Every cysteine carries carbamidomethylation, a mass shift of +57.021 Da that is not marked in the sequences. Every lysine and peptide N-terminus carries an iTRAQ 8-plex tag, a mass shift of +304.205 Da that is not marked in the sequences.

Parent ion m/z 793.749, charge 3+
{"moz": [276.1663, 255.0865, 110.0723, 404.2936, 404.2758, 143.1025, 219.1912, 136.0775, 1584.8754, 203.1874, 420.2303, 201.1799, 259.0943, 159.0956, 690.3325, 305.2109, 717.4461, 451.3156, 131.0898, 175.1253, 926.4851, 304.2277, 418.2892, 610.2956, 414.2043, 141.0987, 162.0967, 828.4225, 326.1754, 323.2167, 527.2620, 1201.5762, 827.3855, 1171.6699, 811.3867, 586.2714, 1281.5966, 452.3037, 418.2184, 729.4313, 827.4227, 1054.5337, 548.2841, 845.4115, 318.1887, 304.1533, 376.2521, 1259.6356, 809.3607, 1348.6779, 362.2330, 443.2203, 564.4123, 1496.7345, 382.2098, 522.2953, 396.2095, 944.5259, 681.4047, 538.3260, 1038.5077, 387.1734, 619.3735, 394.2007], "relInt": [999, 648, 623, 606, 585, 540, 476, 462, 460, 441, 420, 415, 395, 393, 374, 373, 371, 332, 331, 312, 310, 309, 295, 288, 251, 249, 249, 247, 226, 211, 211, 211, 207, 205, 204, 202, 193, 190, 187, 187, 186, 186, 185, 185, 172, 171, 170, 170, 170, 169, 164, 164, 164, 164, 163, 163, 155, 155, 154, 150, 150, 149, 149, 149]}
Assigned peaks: 276.1663 y2 +TR, 690.3325 y6, 827.3855 y7 +H, 414.2043 y7^2+, 926.4851 y8 +V, 1054.5337 y9 +Q, 1201.5762 y10 +F, 1348.6779 y11 +F, 404.2758 b1 +V, 729.4313 b4 +PID, 110.0723 imm H, 305.2109 intact tag
Peptide: VPIDSNTFFQVHGELDTR
Probability correct: 99%
Mods: only the fixed ones; Chemical formula: C99[13C]7H163N28[15N]O33; Intensity explained: 25%; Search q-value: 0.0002; Residues the ladder does not order: P2-D4, S5-T7, G13-D16, T17-R18

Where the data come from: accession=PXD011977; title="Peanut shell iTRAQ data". The specimen is from Arachis hypogaea. Sample details: run type: fraction series; material: shell; extract: high-pH reversed-phase peptide fraction; itraq channels: mixed treatment conditions. For digestion, trypsin was used. Analysis was carried out on TripleTOF 5600.